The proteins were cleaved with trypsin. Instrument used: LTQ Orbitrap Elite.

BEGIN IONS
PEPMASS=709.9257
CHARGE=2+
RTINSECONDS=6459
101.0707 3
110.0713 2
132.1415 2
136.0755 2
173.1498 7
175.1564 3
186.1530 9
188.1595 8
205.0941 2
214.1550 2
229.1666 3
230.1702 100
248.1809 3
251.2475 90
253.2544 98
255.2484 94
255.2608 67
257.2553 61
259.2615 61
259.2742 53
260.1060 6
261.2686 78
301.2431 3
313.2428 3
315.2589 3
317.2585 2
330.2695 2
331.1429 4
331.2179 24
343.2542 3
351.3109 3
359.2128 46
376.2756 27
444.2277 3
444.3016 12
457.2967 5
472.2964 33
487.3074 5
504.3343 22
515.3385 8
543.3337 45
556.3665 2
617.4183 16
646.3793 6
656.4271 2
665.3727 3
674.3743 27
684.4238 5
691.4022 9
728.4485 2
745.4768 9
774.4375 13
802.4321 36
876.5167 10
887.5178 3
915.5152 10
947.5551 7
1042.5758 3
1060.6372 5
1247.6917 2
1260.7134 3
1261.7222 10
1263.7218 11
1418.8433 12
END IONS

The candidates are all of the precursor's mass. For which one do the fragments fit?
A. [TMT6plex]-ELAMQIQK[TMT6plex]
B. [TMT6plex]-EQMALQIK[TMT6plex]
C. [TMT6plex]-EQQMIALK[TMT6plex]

Select A ([TMT6plex]-ELAMQIQK[TMT6plex]).

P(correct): 0.99
Peak identities: 101.0707 imm(Q), 230.1702 cleaved tag, 331.1429 internal AMQ, 331.2179 a1, 359.2128 b1, 376.2756 y1, 444.2277 internal LAMQ, 444.3016 a2, 472.2964 b2, 487.3074 y2-NH3, 504.3343 y2, 515.3385 a3, 543.3337 b3, 617.4183 y3, 646.3793 a4, 674.3743 b4, 728.4485 y4-NH3, 745.4768 y4, 774.4375 a5, 802.4321 b5, 876.5167 y5, 887.5178 a6, 915.5152 b6, 947.5551 y6, 1060.6372 y7, 1418.8433 p